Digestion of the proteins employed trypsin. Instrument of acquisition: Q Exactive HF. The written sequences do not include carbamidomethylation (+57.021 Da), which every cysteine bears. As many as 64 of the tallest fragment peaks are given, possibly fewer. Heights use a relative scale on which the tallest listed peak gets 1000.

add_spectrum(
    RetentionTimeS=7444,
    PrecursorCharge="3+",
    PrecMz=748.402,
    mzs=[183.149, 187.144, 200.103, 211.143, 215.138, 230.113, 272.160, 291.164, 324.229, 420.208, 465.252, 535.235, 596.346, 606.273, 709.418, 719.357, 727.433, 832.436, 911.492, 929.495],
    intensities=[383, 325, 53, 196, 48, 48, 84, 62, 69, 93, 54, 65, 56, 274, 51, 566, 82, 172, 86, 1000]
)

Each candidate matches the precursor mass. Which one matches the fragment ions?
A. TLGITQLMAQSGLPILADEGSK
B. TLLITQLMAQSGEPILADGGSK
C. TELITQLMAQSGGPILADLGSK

A, peptide TLGITQLMAQSGLPILADEGSK. The number of matched b and y ions is 10 for A, 2 for B and 1 for C.

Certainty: 99%
Fragment ions:
183.149  internal LP-CO
187.144  a2
200.103  internal AQ
211.143  internal LP
215.138  b2
230.113  internal TQ
272.160  b3
291.164  y3
324.229  internal LPI
420.208  y4
465.252  y9(2+)
535.235  y5
596.346  b6-H2O
606.273  y6
709.418  b7-H2O
719.357  y7
727.433  b7
832.436  y8
911.492  b9-H2O